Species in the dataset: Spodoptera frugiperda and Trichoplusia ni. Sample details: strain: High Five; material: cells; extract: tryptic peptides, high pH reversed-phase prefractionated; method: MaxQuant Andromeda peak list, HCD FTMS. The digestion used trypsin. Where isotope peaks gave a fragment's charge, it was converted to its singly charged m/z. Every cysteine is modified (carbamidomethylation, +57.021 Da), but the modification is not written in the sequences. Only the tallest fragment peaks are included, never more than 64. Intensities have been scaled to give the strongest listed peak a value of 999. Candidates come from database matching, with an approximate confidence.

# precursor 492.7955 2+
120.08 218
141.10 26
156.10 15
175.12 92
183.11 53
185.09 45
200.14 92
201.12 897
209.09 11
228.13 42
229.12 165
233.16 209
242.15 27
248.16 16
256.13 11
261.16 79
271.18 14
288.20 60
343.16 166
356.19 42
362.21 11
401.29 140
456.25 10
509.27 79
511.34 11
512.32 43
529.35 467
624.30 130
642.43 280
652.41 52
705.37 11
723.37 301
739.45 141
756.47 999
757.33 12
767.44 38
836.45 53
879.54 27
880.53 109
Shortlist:
  DINIQIIR	very strong
Chemical formula: C43H77N13O13; Explained intensity: 71%; Bonds covered: 6 of 7; Measured neutral mass: 983.576 Da; Order not shown by the fragments: D1-I2
Matched peaks:
m/z 175.12: y1 +R
m/z 288.20: y2 +I
m/z 401.29: y3 +I
m/z 529.35: y4 +Q
m/z 642.43: y5 +I
m/z 756.47: y6 +N
m/z 229.12: b2 +DI
m/z 343.16: b3 +N
m/z 456.25: b4 +I
m/z 271.18: y2-NH3
m/z 511.34: y4-H2O
m/z 512.32: y4-NH3
m/z 739.45: y6-NH3
m/z 201.12: a2
m/z 200.14: IN-CO internal
m/z 228.13: IN internal
m/z 242.15: IQ internal
m/z 356.19: NIQ internal